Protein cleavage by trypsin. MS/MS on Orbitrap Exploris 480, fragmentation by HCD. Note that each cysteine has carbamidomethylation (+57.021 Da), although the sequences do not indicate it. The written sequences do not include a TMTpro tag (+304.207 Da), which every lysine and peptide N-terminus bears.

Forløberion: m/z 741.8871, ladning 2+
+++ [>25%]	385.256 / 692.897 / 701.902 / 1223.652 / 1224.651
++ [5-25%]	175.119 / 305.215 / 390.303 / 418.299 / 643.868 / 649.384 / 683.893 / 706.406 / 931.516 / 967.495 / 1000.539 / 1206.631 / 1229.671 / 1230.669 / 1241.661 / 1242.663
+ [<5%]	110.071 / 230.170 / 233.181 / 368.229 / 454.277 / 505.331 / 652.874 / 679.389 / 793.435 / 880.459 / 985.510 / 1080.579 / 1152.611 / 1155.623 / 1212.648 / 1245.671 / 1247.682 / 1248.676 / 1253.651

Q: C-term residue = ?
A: R (arginine).

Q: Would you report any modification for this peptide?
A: Yes - phosphorylation on S8.

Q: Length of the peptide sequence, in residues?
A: 11 amino acid residues.

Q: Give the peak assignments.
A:
175.12  y1
385.26  y3
418.30  b1
505.33  b2
649.38  b4
706.41  b5
931.52  b7
368.23  y3-NH3
454.28  y4-H3PO4
679.39  y6-H3PO4
793.44  y8-H3PO4
880.46  y9-H3PO4
967.50  y10-H3PO4
1000.54  b8-H3PO4
390.30  a1
692.90  prec-H3PO4++
305.22  intact tag

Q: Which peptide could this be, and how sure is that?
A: LSSGGPQS[Phospho]PLR
Estimated confidence: almost certain, 99%